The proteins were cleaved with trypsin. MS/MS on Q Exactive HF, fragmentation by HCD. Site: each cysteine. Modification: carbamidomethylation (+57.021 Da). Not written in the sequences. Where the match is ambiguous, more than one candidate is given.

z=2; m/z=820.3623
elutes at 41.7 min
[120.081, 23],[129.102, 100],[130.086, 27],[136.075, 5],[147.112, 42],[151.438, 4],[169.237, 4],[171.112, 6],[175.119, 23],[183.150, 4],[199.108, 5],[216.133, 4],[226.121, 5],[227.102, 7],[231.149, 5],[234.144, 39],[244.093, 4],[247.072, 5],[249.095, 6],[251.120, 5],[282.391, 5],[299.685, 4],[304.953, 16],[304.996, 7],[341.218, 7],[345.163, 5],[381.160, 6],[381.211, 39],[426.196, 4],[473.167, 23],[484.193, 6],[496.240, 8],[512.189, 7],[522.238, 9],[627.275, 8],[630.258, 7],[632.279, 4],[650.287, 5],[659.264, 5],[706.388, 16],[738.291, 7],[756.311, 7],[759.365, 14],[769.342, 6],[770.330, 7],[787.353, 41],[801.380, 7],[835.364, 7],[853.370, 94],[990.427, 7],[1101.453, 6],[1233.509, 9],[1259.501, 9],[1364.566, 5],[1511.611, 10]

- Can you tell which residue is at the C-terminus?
  K, that is, lysine.

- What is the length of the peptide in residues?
  13 residues in total.

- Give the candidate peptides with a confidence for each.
  KFMDQHPEMDFSK
Estimated probability: 99%

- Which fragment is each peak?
  129.102  y1-H2O
853.370  y7
147.112  y1
787.353  b6
381.211  y3
234.144  y2
130.086  y1-NH3
473.167  PEMD internal
120.081  immonium F
1511.611  y12
522.238  b4
1233.509  y10
1259.501  b10
627.275  y5
496.240  y4
990.427  y8
756.311  y6
512.189  MDQH internal
227.102  PE internal
738.291  b12-H2O^2+
770.330  b6-NH3
630.258  b10^2+
835.364  y7-H2O
769.342  b6-H2O
1101.453  y9-NH3
1364.566  y11
650.287  b5
199.108  PE-CO internal
247.072  MD internal
216.133  y2-H2O
632.279  b5-H2O
244.093  DQ internal

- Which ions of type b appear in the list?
  b4, b5, b6 and b10.